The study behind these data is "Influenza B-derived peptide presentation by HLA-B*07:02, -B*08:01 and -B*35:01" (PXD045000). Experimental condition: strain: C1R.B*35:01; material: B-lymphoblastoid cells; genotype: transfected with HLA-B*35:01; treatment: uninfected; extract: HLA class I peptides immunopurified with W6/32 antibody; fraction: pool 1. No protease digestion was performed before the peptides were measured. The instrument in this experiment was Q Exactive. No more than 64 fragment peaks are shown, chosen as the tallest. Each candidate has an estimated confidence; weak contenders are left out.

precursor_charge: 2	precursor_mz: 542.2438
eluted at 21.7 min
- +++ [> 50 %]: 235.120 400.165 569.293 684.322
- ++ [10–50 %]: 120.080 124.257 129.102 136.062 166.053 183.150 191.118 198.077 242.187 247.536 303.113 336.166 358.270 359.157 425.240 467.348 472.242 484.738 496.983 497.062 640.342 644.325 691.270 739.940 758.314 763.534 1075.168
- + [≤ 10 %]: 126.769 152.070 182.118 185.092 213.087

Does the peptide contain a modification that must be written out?
Modified: yes (oxidation on M9).

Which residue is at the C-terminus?
Methionine, written M.

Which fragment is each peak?
166.05: y1+ +M[Oxidation] | 303.11: y2+ +H | 400.17: y3+ +P | 758.31: y6+ +KDD | 213.09: b2+ +DP | 569.29: b5+ +LKD | 684.32: b6+ +D | 336.17: y3-CH4SO+ | 185.09: a2+ | 359.16: int KDD | 472.24: int LKDD

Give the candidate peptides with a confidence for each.
DPLKDDPHM[Oxidation]
Confidence: 99%
Alternative assignments: nothing close

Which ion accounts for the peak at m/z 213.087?
Peak at m/z 213.087, assigned b2+: the first 2 residues (DP), charge 1+.

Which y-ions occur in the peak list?
y1, y2, y3 and y6.

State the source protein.
DNA excision repair protein ERCC-6 (ERCC6, Q03468), residues 1089 to 1097.